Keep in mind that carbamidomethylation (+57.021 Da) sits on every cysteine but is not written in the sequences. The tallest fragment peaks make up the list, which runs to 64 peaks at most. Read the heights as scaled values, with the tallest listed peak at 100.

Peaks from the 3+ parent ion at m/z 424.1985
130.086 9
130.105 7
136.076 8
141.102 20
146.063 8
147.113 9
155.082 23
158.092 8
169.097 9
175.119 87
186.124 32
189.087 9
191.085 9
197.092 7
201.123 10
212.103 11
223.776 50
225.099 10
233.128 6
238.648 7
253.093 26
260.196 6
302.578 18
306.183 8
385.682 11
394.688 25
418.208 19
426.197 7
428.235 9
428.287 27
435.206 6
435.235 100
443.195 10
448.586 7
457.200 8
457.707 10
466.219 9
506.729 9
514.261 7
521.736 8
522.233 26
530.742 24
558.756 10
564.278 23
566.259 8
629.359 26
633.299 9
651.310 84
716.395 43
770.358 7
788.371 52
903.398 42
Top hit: GPNVDHSEPYR [firm, 99%]
Mods: none | Elemental formula: C54H79N17O19 | Precursor error: -0.1 ppm | Explained intensity: 56% | Bond coverage: 7 of 10 | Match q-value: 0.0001 | Precursor neutral mass: 1269.574 Da | Residues the ladder does not order: G1-P2, N3-V4, P9-Y10
Ion assignments:
136.08,Imm-Y
155.08,b_2
158.09,y_1-NH3
175.12,y_1
212.10,PN internal
225.10,HS internal
253.09,DH internal
385.68,y_6-H2O++
394.69,y_6++
418.21,y_3-NH3
426.20,PNVD internal
435.24,y_3
443.20,y_7-H2O++
558.76,y_9++
564.28,y_4
633.30,y_5-H2O
651.31,y_5
770.36,y_6-H2O
788.37,y_6
903.40,y_7

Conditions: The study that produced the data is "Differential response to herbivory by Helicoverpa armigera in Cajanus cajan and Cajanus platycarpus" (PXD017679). Sample from Cajanus cajan. Conditions of this sample: material: leaf. The peptides result from digestion with trypsin. Data were collected on Q Exactive HF.